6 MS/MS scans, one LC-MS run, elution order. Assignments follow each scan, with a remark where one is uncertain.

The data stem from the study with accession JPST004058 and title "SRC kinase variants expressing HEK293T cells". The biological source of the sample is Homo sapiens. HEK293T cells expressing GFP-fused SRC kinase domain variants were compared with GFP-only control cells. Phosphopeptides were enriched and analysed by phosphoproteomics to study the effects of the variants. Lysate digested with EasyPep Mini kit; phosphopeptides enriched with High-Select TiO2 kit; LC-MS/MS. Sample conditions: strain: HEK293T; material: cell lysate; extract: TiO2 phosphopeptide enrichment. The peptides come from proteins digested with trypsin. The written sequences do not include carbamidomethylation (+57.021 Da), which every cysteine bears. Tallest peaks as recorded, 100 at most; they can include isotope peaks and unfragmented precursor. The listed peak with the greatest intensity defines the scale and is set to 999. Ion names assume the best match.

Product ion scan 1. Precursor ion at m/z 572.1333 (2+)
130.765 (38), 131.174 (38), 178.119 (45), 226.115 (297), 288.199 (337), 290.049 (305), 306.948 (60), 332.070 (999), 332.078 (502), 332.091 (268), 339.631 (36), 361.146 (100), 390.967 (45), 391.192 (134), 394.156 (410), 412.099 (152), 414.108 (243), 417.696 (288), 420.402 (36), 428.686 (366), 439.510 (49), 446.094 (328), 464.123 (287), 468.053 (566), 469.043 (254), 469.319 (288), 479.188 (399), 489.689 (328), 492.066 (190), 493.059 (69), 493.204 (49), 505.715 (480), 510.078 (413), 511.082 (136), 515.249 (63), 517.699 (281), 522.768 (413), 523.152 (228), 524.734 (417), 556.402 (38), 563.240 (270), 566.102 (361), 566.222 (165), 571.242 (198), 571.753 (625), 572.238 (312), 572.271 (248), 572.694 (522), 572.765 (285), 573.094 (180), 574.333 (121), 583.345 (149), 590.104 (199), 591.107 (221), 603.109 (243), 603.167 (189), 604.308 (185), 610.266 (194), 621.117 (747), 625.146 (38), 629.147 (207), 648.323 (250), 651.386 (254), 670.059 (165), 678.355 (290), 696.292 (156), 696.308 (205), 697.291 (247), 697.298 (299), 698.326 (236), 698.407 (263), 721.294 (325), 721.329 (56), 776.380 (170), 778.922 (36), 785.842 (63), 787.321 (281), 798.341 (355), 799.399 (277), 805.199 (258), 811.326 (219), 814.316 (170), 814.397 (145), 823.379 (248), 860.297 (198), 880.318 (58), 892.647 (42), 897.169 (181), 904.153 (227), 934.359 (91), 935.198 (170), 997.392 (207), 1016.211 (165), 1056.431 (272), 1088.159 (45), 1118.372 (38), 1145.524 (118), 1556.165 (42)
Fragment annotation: no assignments
Candidates: unassigned

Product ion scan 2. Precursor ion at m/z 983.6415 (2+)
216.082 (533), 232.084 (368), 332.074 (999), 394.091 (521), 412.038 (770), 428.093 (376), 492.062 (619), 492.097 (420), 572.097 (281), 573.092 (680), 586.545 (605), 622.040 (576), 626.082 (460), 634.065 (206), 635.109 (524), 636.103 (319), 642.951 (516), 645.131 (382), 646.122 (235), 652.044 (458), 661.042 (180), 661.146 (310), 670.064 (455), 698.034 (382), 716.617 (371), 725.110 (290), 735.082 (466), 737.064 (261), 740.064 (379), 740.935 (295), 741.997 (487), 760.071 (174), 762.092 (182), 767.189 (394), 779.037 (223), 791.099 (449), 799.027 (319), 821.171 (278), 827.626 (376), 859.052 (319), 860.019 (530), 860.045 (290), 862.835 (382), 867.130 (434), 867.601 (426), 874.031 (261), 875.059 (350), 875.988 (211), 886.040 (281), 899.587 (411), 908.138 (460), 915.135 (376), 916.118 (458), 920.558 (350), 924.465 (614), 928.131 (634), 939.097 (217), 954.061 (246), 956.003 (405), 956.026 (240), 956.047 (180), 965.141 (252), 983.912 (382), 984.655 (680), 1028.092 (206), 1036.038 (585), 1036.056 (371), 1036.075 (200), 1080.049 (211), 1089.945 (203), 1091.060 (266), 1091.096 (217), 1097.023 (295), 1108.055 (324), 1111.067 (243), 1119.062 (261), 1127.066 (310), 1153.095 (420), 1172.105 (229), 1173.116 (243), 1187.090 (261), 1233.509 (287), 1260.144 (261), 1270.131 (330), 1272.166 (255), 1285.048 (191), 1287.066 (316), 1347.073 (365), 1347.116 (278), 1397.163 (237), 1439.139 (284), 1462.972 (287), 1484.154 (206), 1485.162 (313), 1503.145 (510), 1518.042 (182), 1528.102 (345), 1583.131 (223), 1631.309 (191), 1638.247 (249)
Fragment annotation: no assignments
Candidates: no confident match

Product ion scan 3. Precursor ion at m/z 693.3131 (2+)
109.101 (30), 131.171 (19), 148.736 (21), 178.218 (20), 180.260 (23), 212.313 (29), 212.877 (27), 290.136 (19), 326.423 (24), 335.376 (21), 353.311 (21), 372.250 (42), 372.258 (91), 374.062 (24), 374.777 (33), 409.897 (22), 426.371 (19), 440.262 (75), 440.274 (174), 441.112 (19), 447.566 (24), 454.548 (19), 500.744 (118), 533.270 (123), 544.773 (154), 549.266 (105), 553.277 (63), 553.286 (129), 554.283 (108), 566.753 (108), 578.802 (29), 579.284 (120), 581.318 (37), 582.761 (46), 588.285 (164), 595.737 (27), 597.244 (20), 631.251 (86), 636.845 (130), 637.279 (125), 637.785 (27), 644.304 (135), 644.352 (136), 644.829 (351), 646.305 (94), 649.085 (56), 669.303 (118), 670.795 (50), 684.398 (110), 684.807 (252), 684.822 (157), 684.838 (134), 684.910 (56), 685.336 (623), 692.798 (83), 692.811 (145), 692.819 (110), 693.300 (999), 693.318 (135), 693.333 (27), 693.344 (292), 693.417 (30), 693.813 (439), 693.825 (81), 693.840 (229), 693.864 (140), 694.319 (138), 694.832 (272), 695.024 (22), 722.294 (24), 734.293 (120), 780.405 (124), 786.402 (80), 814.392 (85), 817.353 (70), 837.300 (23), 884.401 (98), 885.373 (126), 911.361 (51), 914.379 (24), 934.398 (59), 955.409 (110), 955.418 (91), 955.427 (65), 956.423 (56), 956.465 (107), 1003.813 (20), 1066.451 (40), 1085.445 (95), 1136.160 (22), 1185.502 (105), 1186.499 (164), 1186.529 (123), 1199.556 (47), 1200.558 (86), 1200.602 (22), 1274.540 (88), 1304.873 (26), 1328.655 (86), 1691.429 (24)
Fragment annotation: no assignments
Candidates: none found

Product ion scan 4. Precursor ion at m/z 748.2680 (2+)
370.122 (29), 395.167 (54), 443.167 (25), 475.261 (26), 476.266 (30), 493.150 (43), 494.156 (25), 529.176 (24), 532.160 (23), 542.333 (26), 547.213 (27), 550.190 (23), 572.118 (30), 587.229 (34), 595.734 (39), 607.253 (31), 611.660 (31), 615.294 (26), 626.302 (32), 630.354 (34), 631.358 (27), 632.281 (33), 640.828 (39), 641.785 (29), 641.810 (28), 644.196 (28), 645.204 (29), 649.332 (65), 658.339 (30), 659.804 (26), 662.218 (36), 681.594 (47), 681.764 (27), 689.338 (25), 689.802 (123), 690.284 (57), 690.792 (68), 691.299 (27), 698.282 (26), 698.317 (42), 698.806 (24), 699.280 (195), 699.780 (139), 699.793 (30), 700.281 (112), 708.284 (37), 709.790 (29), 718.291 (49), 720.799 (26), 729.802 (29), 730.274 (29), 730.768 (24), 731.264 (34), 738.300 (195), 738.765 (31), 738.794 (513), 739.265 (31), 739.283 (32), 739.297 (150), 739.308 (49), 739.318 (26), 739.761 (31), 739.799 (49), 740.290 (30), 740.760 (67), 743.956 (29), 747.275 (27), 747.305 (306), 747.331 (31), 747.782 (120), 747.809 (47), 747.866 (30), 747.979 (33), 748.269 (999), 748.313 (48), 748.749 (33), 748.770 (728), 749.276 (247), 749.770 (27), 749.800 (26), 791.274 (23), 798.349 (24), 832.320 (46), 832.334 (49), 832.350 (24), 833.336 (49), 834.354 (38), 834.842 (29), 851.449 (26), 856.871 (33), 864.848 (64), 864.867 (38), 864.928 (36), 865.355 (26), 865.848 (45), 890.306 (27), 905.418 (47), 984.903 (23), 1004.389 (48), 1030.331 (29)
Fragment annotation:
493.15	b4
791.27	b7 +PNS
905.42	y8-H3PO4
587.23	y10-H3PO4²⁺
395.17	b4-H3PO4
699.28	prec-H3PO4²⁺
739.27	prec-H2O²⁺
748.27	prec²⁺
494.16	b4 iso1
699.78	prec-H3PO4²⁺ iso1
700.28	prec-H3PO4²⁺ iso2
748.77	prec²⁺ iso1
749.28	prec²⁺ iso2
Candidates:
- HSST[+79.9663]PNSS[+79.9663]EFSR (25%)
- HSS[+79.9663]TPNSS[+79.9663]EFSR (15%)
- HSST[+79.9663]PNSSEFS[+79.9663]R (10%)
- HS[+79.9663]STPNSS[+79.9663]EFSR (10%)

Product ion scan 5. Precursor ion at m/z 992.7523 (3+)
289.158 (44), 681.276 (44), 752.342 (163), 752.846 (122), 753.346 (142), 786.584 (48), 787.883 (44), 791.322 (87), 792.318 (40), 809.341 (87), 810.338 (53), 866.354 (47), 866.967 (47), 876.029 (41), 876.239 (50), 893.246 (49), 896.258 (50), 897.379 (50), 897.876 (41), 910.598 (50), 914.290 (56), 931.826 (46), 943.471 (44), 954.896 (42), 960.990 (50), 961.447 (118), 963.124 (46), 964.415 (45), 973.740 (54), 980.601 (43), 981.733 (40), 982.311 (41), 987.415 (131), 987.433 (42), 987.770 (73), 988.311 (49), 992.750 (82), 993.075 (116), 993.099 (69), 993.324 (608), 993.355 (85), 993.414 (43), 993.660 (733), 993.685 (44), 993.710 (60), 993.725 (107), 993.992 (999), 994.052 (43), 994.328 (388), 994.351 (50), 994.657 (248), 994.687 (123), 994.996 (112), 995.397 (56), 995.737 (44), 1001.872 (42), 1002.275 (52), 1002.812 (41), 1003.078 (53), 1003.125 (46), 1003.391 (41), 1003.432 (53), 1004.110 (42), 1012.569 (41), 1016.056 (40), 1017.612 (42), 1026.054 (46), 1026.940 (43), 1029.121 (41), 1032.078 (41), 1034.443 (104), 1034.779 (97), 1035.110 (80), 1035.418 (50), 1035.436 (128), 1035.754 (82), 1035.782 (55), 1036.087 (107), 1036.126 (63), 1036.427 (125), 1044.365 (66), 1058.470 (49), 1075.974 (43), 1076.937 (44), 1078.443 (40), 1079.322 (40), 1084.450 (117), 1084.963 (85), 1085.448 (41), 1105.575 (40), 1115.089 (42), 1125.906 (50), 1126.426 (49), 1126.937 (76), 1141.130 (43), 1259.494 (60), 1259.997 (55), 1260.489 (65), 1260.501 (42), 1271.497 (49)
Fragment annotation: no assignments
Candidates: unknown

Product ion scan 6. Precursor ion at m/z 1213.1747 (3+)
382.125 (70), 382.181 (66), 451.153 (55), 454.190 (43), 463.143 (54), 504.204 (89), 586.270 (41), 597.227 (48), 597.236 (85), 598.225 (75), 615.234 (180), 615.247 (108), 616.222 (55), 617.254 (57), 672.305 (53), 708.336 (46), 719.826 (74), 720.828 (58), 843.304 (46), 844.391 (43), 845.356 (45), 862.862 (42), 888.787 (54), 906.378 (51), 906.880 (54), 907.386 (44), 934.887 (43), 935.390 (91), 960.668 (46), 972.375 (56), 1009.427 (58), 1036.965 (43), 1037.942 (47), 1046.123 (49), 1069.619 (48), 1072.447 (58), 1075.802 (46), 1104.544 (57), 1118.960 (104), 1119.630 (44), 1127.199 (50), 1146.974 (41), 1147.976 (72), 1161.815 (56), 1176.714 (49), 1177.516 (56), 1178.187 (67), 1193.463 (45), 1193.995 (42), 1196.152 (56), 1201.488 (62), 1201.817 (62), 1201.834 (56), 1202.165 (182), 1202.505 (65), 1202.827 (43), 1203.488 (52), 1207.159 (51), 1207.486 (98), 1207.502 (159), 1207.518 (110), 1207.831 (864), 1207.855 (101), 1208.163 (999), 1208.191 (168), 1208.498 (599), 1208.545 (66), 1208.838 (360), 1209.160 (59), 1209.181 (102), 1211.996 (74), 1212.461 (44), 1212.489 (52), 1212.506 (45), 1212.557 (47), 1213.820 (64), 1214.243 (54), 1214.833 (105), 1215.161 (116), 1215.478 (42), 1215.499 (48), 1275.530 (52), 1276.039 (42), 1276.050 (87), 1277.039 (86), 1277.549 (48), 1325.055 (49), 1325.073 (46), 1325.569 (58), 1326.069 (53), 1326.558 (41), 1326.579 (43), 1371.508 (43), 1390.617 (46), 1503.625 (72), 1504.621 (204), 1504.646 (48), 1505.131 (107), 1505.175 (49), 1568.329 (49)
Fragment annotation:
862.86	y16²⁺
906.38	y17²⁺ +S
934.89	y18²⁺ +G
1146.97	y22²⁺
1275.53	y24²⁺ +QE
1325.06	y25²⁺ +V
1503.63	y28²⁺ +PME
504.20	b6
615.23	b7-NH3
972.38	b10-NH3
1207.16	prec-H2O³⁺
1207.50	prec-NH3³⁺
906.88	y17²⁺ iso1
907.39	y17²⁺ iso2
935.39	y18²⁺ iso1
1207.49	prec-H2O³⁺ iso1
1276.04	y24²⁺ iso1
Candidates:
- QGSGSSQPMEVQEGYGFGSGDDPY[+79.9663]SSAEPHVSGVK (65%)
- QGSGSSQPMEVQEGYGFGSGDDPYSSAEPHVS[+79.9663]GVK (10%)
- QGSGSSQPMEVQEGYGFGSGDDPYSS[+79.9663]AEPHVSGVK (5%)
- QGSGSSQPMEVQEGYGFGSGDDPYS[+79.9663]SAEPHVSGVK (5%)